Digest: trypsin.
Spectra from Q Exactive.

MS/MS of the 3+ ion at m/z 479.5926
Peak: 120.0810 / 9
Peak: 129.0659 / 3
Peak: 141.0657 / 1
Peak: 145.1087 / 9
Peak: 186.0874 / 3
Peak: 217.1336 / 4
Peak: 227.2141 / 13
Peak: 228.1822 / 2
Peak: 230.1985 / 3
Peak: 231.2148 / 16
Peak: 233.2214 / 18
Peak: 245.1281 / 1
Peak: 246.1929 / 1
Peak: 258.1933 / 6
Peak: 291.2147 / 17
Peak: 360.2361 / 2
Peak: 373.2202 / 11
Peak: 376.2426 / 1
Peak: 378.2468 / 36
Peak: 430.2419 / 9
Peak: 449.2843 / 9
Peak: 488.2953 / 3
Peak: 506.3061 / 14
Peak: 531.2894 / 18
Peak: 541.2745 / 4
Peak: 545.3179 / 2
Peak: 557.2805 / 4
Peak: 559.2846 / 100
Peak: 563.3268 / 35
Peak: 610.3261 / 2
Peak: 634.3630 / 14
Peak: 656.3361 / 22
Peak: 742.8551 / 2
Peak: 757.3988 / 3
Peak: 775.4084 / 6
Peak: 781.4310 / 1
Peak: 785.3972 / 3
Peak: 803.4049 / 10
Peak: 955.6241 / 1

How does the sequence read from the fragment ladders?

A precursor at m/z 479.5926 with charge 3+ means a neutral mass of 1435.756 Da.

y-ion series, C-terminus onward, starting at 19.018 (water plus a proton):
y1 291.2147: +272.1969 = K(+144.10)
y2 378.2468: +87.0321 = S
y3 449.2843: +71.0375 = A
y4 506.3061: +57.0218 = G
y5 563.3268: +57.0207 = G
y6 634.3630: +71.0362 = A
y7 781.4310: +147.0680 = F
Intact peptide (MH+) less the final y ion: 655.33 = an open gap

b ions in order from the N-terminus, measured from a proton (1.007):
b1 258.1933: +257.1860 = L/I with the terminal +144.10
b2 373.2202: +115.0269 = D
b3 430.2419: +57.0217 = G
b4 559.2846: +129.0427 = E
b5 656.3361: +97.0515 = P
b6 803.4049: +147.0688 = F

The match is the peptide [iTRAQ4plex]-IDGEPFAGGASK[iTRAQ4plex]. Its calculated mass is 1435.755 Da. Telling L from I takes more than these masses.

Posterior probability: 99%
Peak identities: 120.0810 is imm F | 129.0659 is int(AG) | 145.1087 is intact tag | 186.0874 is int(AGG) | 217.1336 is int(PF-CO) | 230.1985 is a(1) | 245.1281 is int(PF) | 258.1933 is b(1) | 291.2147 is y(1) | 360.2361 is y(2)-H2O | 373.2202 is b(2) | 378.2468 is y(2) | 430.2419 is b(3) | 449.2843 is y(3) | 488.2953 is y(4)-H2O | 506.3061 is y(4) | 531.2894 is a(4) | 541.2745 is b(4)-H2O | 545.3179 is y(5)-H2O | 559.2846 is b(4) | 563.3268 is y(5) | 634.3630 is y(6) | 656.3361 is b(5) | 775.4084 is a(6) | 781.4310 is y(7) | 785.3972 is b(6)-H2O | 803.4049 is b(6)